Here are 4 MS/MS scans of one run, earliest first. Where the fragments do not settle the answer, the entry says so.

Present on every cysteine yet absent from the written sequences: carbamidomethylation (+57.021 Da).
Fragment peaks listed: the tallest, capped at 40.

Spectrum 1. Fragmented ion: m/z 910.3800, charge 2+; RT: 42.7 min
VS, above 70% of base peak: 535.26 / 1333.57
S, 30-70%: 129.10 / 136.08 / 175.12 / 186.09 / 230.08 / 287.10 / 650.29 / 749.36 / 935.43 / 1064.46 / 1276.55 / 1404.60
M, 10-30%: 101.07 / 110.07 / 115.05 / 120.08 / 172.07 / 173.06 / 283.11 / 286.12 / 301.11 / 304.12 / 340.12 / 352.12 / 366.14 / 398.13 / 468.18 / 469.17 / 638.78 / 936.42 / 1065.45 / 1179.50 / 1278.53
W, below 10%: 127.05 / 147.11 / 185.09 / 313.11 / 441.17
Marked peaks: [(175.12, "y1"), (535.26, "y4"), (650.29, "y5"), (749.36, "y6"), (935.43, "y8"), (1064.46, "y9"), (1179.50, "y10"), (1276.55, "y11"), (638.78, "y11++"), (1333.57, "y12"), (1404.60, "y13"), (115.05, "b2"), (230.08, "b3"), (287.10, "b4"), (398.13, "b5-NH3"), (468.18, "b6-H2O"), (469.17, "b6-NH3"), (173.06, "int GD"), (186.09, "int GQ"), (301.11, "int DGQ"), (101.07, "imm(Q)")]
Candidate sequences:
* GGDGQAGPDEGEVDSCLR isolated at M+1 - fairly high
Calculated mass: 1817.7486 Da | Share of listed intensity explained: 70% | Neutral mass: 1818.745 Da (M+1 peak)

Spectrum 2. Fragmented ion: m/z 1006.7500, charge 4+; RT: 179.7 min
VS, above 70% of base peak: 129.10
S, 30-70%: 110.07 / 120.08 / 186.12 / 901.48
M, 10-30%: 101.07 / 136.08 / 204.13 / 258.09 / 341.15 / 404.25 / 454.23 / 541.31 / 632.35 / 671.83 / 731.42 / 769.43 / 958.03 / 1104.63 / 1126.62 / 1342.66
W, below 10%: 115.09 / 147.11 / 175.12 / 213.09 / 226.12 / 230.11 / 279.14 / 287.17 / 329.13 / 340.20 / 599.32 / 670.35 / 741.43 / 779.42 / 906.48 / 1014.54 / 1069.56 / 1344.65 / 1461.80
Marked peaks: [(147.11, "y1"), (204.13, "y2"), (404.25, "y4"), (541.31, "y5"), (741.43, "y7"), (1014.54, "y9"), (1342.66, "y12"), (671.83, "y12++"), (230.11, "b3"), (1126.62, "b11"), (632.35, "b12++"), (1461.80, "b14"), (731.42, "b14++"), (901.48, "b17++"), (958.03, "b18++"), (129.10, "y1-H2O"), (186.12, "y2-H2O"), (340.20, "b4-H2O"), (213.09, "int PD"), (226.12, "int PQ"), (258.09, "int PC"), (287.17, "int TGK"), (329.13, "int PCA"), (341.15, "int PDQ"), (454.23, "int PDQL"), (599.32, "int PPQYI"), (670.35, "int PPQYIA"), (101.07, "imm(Q)"), (110.07, "imm(H)"), (120.08, "imm(F)"), (136.08, "imm(Y)")]
Candidate sequences:
* ATGKPPQYIAVHVVPDQLMAFGGSSEPCALCSLHSIGK isolated at M+1 - fairly high
Calculated mass: 4021.9852 Da | Share of listed intensity explained: 87% | Neutral mass: 4022.971 Da (M+1 peak)

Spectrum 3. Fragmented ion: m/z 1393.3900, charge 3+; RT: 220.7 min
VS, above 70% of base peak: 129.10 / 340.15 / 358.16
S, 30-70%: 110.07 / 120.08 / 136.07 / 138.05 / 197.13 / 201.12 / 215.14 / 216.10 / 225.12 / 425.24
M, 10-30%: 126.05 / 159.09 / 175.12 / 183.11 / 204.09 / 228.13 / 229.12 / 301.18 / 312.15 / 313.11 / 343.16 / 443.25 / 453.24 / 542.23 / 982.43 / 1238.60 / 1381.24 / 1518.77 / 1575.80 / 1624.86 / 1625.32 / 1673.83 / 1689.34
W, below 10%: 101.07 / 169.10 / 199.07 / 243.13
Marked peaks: [(982.43, "y8"), (1238.60, "y10"), (1673.83, "y15"), (1624.86, "y28++"), (243.13, "b2"), (358.16, "b3"), (225.12, "b2-H2O"), (340.15, "b3-H2O"), (453.24, "b4-H2O"), (215.14, "a2"), (201.12, "int LD-CO"), (216.10, "int NT"), (228.13, "int IN"), (229.12, "int LD"), (343.16, "int DIN"), (101.07, "imm(Q)"), (110.07, "imm(H)"), (120.08, "imm(F)")]
Candidate sequences:
* ELDINTDGAVNFQEFLILVIKMGVAAHKKSHEESHKE isolated at M+1 - low
Neutral mass: 4177.148 Da (M+1 peak)

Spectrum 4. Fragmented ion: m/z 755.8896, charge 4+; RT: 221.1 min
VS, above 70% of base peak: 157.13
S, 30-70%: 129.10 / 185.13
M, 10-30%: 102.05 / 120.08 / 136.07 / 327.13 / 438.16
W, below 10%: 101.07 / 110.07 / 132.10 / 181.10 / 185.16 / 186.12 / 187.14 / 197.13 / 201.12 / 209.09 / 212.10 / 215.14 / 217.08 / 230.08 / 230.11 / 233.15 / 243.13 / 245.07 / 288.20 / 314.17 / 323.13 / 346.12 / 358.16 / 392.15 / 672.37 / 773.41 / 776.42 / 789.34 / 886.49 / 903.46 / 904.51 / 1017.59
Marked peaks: [(132.10, "y1"), (233.15, "y2"), (776.42, "y7"), (904.51, "y8"), (1017.59, "y9"), (185.13, "b2"), (314.17, "b3"), (215.14, "y2-H2O"), (886.49, "y8-H2O"), (157.13, "a2"), (186.12, "int GK"), (212.10, "int PN"), (217.08, "int SE"), (230.08, "int ND"), (230.11, "int TQ"), (243.13, "int IE"), (245.07, "int ED"), (327.13, "int PND"), (346.12, "int SEE"), (358.16, "int IED"), (101.07, "imm(Q)"), (102.05, "imm(E)"), (136.07, "imm(Y)")]
Candidate sequences:
* AIEPNDYTGKVSEEIEDIIKKGETQTL - fairly high
Calculated mass: 3019.5237 Da | Share of listed intensity explained: 68% | Neutral mass: 3019.529 Da

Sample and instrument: Species sampled: Homo sapiens. Sample conditions: material: peripheral blood mononuclear cells; treatment: inflammatory stimulation plus dexamethasone; extract: cytoplasmic proteins. Frag. method: HCD.